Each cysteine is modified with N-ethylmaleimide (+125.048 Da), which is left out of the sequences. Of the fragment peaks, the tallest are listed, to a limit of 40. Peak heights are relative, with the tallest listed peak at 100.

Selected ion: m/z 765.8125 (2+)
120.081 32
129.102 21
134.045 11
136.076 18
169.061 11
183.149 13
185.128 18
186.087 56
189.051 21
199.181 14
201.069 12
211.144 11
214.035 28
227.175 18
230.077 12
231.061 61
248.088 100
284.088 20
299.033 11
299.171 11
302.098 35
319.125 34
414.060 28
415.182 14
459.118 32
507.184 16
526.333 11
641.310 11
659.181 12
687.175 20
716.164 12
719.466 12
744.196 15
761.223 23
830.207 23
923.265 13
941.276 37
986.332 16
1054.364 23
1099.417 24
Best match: CDDCGK[GG]LLAND
Confidence in the match: almost certain
Mods: a diglycine remnant of ubiquitin on K6
Formula: C61H95N17O25S2
Error: -1.4 ppm
Share of listed intensity explained: 59%
Backbone bonds with an ion: 8 of 10
Protein's organism: Caenorhabditis elegans
Stretches of unproven order: C1-D3
Ion assignments: 134.05 [y1]; 248.09 [y2]; 319.13 [y3]; 459.12 [b3]; 687.18 [b4]; 744.20 [b5]; 986.33 [b6]; 1099.42 [b7]; 230.08 [y2-H2O]; 231.06 [y2-NH3]; 302.10 [y3-NH3]; 415.18 [y4-NH3]; 201.07 [a1]; 659.18 [a4]; 185.13 [internal-LA]; 186.09 [internal-AN]; 199.18 [internal-LL-CO]; 227.18 [internal-LL]; 299.17 [internal-LAN]; 526.33 [internal-GK[GG]LL]; 641.31 [internal-CGK[GG]L]

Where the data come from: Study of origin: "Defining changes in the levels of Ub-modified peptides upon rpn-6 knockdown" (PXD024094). Sampled organism(s): Caenorhabditis elegans. Experimental condition: material: whole worms; genotype: wild type; time: day 5 of adulthood; extract: diGly (K-ε-GG) peptide enrichment; treatment: rpn-6 RNAi. enzyme=trypsin. Fragment spectra were generated by HCD and measured on Q Exactive HF.